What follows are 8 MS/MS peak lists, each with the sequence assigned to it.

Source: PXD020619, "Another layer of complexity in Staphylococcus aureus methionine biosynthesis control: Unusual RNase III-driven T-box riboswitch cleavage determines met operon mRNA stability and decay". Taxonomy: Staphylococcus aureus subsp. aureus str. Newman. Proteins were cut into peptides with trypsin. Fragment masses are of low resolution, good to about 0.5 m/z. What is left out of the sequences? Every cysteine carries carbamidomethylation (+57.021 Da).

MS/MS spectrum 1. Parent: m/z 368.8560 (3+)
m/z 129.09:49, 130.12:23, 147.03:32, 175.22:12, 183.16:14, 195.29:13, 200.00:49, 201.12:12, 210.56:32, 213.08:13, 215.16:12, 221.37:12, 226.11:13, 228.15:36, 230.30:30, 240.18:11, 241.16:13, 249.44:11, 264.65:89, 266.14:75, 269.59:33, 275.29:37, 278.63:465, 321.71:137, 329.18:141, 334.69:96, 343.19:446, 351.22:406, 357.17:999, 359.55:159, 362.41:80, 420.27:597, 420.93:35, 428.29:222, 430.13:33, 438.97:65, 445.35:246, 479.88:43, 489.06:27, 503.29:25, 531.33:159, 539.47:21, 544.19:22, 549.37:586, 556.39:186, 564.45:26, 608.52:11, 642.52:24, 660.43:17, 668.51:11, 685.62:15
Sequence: KVEAQEGSEK
ID confidence: 99%
Modifications: none
Formula: C45H77N13O19
Precursor error: +0.3 ppm
Protein match: Small ribosomal subunit protein uS19 (rpsS, A6QJ88)
Matched peaks: 147.03: y1 +K | 420.27: y4 +GSE | 549.37: y5 +E | 275.29: y5^2+ | 489.06: y9^2+ | 228.15: b2 +KV | 357.17: b3 +E | 428.29: b4 +A | 556.39: b5 +Q | 278.63: b5^2+ | 343.19: b6^2+ +E | 129.09: y1-H2O | 531.33: y5-H2O | 329.18: a3

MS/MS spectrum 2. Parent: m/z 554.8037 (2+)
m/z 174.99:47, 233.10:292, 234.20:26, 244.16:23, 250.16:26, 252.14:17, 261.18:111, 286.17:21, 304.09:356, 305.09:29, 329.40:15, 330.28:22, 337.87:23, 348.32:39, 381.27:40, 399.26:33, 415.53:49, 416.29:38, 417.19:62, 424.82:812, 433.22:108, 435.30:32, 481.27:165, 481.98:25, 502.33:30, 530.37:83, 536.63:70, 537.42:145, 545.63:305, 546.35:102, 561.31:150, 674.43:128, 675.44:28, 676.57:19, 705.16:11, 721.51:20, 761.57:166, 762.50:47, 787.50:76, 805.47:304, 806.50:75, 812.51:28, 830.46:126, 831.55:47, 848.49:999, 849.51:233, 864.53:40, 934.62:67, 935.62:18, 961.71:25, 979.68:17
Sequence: FISSIKEER
ID confidence: 99%
Modifications: none
Formula: C49H81N13O16
Precursor error: +0.4 ppm
Protein match: 6-phosphogluconate dehydrogenase, decarboxylating (gnd, Q931R3)
Matched peaks: 304.09: y2 +ER | 433.22: y3 +E | 561.31: y4 +K | 674.43: y5 +I | 337.87: y5^2+ | 761.57: y6 +S | 381.27: y6^2+ | 848.49: y7 +S | 424.82: y7^2+ | 961.71: y8 +I | 481.27: y8^2+ | 261.18: b2 +FI | 348.32: b3 +S | 435.30: b4 +S | 805.47: b7 +IKE | 934.62: b8 +E | 286.17: y2-H2O | 830.46: y7-H2O | 244.16: b2-NH3 | 330.28: b3-H2O | 417.19: b4-H2O | 530.37: b5-H2O | 787.50: b7-H2O | 233.10: a2 | 545.63: p-H2O^2+ | 675.44: y5 iso1 | 762.50: y6 iso1 | 806.50: b7 iso1 | 849.51: y7 iso1 | 935.62: b8 iso1

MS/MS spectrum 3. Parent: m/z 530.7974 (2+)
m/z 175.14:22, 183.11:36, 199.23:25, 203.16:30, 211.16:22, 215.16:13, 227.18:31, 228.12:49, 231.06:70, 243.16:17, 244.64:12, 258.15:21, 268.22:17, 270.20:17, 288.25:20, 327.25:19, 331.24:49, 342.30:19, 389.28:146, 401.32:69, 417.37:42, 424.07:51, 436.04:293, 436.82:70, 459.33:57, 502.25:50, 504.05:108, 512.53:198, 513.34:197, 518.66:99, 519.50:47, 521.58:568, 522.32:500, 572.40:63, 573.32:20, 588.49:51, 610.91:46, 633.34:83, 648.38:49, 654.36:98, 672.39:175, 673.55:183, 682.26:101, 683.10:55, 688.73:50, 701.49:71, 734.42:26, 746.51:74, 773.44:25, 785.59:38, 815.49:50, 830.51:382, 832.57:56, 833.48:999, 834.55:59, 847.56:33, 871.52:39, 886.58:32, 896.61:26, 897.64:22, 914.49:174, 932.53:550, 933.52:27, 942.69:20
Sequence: KVSIEDLEK
ID confidence: 99%
Modifications: none
Formula: C46H81N11O17
Precursor error: -0.9 ppm
Protein match: Uncharacterized protein (NWMN_0976, A0A0H3KFQ9)
Matched peaks: 389.28: y3 +LEK | 633.34: y5 +ED | 746.51: y6 +I | 833.48: y7 +S | 417.37: y7^2+ | 932.53: y8 +V | 228.12: b2 +KV | 672.39: b6 | 785.59: b7 +L | 914.49: b8 +E | 258.15: y2-H2O | 815.49: y7-H2O | 211.16: b2-NH3 | 654.36: b6-H2O | 521.58: p-H2O^2+ | 834.55: y7 iso1 | 933.52: y8 iso1

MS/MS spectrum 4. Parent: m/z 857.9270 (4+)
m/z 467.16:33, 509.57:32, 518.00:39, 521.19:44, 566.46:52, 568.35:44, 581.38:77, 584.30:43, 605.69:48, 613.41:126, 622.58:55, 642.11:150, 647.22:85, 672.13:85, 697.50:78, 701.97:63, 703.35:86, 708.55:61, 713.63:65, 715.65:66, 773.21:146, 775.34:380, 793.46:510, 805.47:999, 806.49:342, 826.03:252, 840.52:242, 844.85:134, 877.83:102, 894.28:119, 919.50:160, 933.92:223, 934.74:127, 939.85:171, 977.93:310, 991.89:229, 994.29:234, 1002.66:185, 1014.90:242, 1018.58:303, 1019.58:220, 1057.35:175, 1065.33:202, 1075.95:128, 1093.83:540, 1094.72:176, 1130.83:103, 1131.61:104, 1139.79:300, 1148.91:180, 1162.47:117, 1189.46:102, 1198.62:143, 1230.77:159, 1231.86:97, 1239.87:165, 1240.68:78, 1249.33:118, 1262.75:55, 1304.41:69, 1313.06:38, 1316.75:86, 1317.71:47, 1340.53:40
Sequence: EIQQNHNLEHGFDLTNLYEVTKPYIAEGR
ID confidence: 99%
Modifications: none
Formula: C152H230N42O49
Precursor error: -0.2 ppm
Protein match: Glutamate synthase, large subunit (gltB, A0A0H3KEH4)
Matched peaks: 708.55: y6 | 805.47: y7 +P | 933.92: y8 +K | 518.00: y9^2+ +T | 713.63: y12^2+ +YEV | 877.83: y15^2+ +TNL | 991.89: y17^2+ +DL | 1065.33: y18^2+ +F | 1093.83: y19^2+ +G | 1162.47: y20^2+ +H | 775.34: y20^3+ | 1340.53: y23^2+ +NLE | 894.28: y23^3+ | 613.41: b5 | 622.58: b10^2+ | 1002.66: b17^2+ | 1148.91: b19^2+ +YE | 1313.06: b22^2+ +VTK | 1139.79: b19-H2O^2+ | 1189.46: b20-H2O^2+ | 1239.87: b21-H2O^2+ | 977.93: b8 or y25^3+ | 806.49: y7 iso1 | 934.74: y8 iso1

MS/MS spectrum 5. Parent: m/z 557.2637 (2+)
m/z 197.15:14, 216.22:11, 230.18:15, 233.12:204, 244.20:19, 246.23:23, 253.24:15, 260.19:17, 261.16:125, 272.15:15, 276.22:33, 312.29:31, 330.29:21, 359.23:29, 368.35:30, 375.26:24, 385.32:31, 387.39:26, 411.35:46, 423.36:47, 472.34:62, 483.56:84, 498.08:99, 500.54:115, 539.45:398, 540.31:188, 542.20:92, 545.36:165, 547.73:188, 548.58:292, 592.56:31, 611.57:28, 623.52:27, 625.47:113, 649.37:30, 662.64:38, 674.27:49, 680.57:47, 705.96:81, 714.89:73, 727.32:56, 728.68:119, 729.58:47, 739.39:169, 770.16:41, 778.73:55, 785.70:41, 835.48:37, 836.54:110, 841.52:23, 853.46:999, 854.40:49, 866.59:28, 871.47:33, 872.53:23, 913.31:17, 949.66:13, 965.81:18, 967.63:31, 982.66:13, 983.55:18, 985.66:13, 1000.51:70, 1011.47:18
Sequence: LFNNSDFEK
ID confidence: 99%
Modifications: none
Formula: C50H72N12O17
Precursor error: -0.9 ppm
Protein match: Acetyltransferase, GNAT family protein (NWMN_1933, A0A0H3KHU0)
Matched peaks: 276.22: y2 +EK | 423.36: y3 +F | 625.47: y5 +SD | 739.39: y6 +N | 853.46: y7 +N | 1000.51: y8 +F | 261.16: b2 +LF | 375.26: b3 +N | 967.63: b8 | 835.48: y7-H2O | 472.34: b4-NH3 | 674.27: b6-NH3 | 233.12: a2 | 548.58: p-H2O^2+ | 854.40: y7 iso1

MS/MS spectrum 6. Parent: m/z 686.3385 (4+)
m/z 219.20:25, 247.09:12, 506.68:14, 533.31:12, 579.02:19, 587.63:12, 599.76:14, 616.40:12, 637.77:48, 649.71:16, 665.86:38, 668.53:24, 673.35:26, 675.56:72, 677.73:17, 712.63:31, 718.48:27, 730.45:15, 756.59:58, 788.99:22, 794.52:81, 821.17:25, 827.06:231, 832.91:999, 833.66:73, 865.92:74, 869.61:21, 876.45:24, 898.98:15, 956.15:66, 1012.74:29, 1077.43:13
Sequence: FVDNNEINIDHTGVSDELGGQGVGKK
ID confidence: 99%
Modifications: none
Formula: C116H184N34O43
Precursor error: -0.3 ppm
Protein match: Acetyltransferase, GNAT family protein (NWMN_2419, A0A0H3KAG0)
Matched peaks: 673.35: y7 | 665.86: y14^2+ | 956.15: y19^2+ | 1012.74: y20^2+ +I | 675.56: y20^3+ | 718.48: y21^3+ +E | 756.59: y22^3+ +N | 794.52: y23^3+ +N | 832.91: y24^3+ +D | 865.92: y25^3+ +V | 219.20: a2 | 827.06: y24-H2O^3+ or y24-NH3^3+

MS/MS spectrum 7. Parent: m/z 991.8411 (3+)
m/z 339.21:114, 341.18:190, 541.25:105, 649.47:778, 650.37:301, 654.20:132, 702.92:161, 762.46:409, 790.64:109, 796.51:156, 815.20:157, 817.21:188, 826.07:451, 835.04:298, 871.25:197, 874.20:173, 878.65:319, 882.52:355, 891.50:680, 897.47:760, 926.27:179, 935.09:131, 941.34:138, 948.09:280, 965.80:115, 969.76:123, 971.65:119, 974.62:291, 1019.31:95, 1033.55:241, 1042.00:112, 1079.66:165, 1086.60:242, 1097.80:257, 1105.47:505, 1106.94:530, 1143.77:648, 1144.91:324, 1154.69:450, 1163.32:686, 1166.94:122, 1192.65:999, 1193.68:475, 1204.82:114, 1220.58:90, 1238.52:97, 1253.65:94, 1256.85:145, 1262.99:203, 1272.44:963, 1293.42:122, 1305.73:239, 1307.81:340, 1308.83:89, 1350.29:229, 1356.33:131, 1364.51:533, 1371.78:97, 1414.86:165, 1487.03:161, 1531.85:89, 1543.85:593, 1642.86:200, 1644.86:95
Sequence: FVLAPLTHISSNDDGTISDVELPYIEK
ID confidence: 90%
Modifications: none
Formula: C134H209N31O45
Precursor error: -0.1 ppm
Protein match: NADH-dependent flavin oxidoreductase (NWMN_0826, A0A0H3KBS1)
Matched peaks: 649.47: y5 | 762.46: y6 +L | 891.50: y7 +E | 1105.47: y9 +DV | 1192.65: y10 +S | 1305.73: y11 +I | 948.09: y17^2+ | 1166.94: y21^2+ | 1272.44: y23^2+ +PL | 1307.81: y24^2+ +A | 1364.51: y25^2+ +L | 1079.66: b10 | 835.04: b16^2+ | 935.09: b18^2+ +IS | 1042.00: b20^2+ +DV | 1106.94: b21^2+ +E | 1163.32: b22^2+ +L | 1293.42: b24^2+ +PY | 974.62: b9-H2O | 826.07: b16-H2O^2+ | 882.52: b17-H2O^2+ | 1097.80: b21-H2O^2+ | 650.37: y5 iso1 | 1193.68: y10 iso1

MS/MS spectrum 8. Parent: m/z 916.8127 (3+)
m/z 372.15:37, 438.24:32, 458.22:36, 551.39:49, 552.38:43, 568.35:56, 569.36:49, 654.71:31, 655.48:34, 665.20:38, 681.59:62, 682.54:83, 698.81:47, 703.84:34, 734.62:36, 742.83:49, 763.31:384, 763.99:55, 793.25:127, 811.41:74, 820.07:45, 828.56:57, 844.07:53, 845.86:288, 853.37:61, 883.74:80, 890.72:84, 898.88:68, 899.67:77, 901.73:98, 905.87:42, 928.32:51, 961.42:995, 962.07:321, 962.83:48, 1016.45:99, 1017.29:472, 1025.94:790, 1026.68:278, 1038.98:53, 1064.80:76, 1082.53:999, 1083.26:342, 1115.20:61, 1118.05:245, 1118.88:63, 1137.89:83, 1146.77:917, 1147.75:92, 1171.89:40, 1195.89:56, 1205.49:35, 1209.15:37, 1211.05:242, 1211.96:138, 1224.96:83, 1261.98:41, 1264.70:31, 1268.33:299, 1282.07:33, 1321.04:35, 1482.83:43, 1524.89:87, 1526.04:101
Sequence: TLNEGAIEPWIPTSSDFYPTLLKR
ID confidence: 90%
Modifications: none
Formula: C127H194N30O38
Precursor error: -0.3 ppm
Protein match: UvrABC system protein A (uvrA, P63382)
Matched peaks: 890.72: y7 | 1524.89: y13 | 763.31: y13^2+ | 961.42: y16^2+ +PWI | 1025.94: y17^2+ +E | 1082.53: y18^2+ +I | 1118.05: y19^2+ +A | 1211.05: y21^2+ +EG | 845.86: y22^3+ +N | 458.22: b4 | 828.56: b8 | 1224.96: b11 +PWI | 568.35: b6-H2O | 681.59: b7-H2O | 682.54: b7-NH3 | 1526.04: y13 iso1